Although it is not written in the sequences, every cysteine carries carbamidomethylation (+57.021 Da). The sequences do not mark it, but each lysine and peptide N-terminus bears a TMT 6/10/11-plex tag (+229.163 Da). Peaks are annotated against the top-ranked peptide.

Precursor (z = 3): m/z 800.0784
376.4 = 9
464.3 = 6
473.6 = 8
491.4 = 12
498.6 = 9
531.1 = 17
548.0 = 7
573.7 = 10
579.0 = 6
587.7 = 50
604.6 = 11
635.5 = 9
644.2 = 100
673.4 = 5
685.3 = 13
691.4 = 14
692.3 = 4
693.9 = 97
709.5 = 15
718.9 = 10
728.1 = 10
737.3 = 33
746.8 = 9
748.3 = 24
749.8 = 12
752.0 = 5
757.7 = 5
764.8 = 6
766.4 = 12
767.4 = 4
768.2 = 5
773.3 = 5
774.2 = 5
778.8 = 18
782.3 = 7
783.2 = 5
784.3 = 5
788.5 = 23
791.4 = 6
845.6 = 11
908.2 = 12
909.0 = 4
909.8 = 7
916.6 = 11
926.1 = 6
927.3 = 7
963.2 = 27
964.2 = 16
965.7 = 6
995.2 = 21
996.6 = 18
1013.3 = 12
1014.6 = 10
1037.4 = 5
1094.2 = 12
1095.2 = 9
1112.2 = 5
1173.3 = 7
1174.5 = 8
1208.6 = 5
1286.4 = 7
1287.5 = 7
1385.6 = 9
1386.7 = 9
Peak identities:
ion	m/z
y1+	376.4
y2+	491.4
y4+	766.4
y6+	1013.3
b2+	464.3
b8++	531.1
b9++	587.7
b10++	644.2
b11+	1385.6
b11++	693.9
b12++	737.3
b14++	845.6
y3-H2O+	691.4
y4-H2O+	748.3
y8-NH3+	1208.6
b12-H2O++	728.1
y3+ or y10-H2O++	709.5
y4+ isotope	767.4
b11+ isotope	1386.7
Match: FSPNSSNPIIVSCGW[Dioxidation]DK
Certainty: strong, 90%
Modified residues: dioxidation on W15 | Molecular formula: C100[13C]8H166N24[15N]2O33S | Error: +3.9 ppm | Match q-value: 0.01 | Source protein: Small ribosomal subunit protein RACK1 (RACK1, P63244) | Species: Homo sapiens | Observed mass: 2397.213 Da | Residues the ladder does not order: F1-S2, P3-P8

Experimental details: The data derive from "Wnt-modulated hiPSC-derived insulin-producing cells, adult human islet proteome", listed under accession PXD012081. In terms of species, the sample is from Homo sapiens. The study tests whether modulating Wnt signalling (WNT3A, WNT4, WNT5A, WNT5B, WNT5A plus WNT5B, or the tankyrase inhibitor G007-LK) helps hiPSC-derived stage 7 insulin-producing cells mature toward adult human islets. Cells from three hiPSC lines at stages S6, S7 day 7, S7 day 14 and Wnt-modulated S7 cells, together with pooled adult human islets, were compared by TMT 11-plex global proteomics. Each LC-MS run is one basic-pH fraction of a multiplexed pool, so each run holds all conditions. The sample: run type: fraction series; material: hiPSC-derived pancreatic endocrine cells and adult pancreatic islets (mixed in TMT pool); extract: basic pH reversed-phase peptide fraction. The enzyme used for digestion was trypsin. The instrument was Orbitrap Fusion, and the fragmentation method was CID. Fragment m/z values are accurate only to about 0.5.